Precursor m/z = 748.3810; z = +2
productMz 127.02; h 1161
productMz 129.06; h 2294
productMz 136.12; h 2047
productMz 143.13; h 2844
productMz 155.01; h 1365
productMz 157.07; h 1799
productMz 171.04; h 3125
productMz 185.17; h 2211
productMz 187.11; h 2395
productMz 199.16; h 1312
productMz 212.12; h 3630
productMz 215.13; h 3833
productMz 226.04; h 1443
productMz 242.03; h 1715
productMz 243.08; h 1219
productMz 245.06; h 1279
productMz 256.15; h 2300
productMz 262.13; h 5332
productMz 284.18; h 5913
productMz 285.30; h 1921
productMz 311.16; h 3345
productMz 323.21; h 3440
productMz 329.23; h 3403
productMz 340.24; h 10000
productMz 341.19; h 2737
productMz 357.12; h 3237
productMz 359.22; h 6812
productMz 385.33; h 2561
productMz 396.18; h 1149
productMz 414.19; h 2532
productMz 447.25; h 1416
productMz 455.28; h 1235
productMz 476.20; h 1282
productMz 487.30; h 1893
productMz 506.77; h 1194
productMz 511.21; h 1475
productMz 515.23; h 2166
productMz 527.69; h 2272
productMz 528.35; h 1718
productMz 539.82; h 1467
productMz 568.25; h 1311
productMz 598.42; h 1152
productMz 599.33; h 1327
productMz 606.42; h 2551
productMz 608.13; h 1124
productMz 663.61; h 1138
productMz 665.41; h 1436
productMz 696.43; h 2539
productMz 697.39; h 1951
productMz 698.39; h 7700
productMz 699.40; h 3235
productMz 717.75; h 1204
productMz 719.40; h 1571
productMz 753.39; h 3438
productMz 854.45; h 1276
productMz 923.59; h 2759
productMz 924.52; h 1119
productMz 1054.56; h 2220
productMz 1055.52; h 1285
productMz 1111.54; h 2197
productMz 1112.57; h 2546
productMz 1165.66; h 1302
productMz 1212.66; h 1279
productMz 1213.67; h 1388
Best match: GLITGPSGDPNKPWG (confident)
Chemical formula: C67H102N18O21 | Theoretical neutral mass: 1494.7467 Da | Error: +0.5 ppm | Intensity explained: 35% | Bond coverage: 8 of 14 | Species: Fusarium oxysporum | Observed mass: 1494.747 Da | Residues whose order the peaks leave open: G1-L2, P6-D9, P10-N11, W14-G15
Interpreted peaks:
262.13,y2
359.22,y3
487.30,y4
698.39,y6
1054.56,y10
1111.54,y11
1212.66,y12
663.61,y13^2
171.04,b2
284.18,b3
385.33,b4
665.41,b8-18
143.13,a2
256.15,a3
414.19,a5
699.40,y6 iso1
1055.52,y10 iso1

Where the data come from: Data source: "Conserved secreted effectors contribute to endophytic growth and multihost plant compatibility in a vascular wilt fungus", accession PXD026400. The sample comes from Fusarium oxysporum f. sp. lycopersici 4287. Sample conditions: strain: 4287; extract: secreted proteins, 3 kDa cutoff concentrate, in-gel trypsin digest. Digestion of the proteins employed trypsin. The instrument used was LTQ Orbitrap Elite. Fragment tolerance: 0.5 m/z.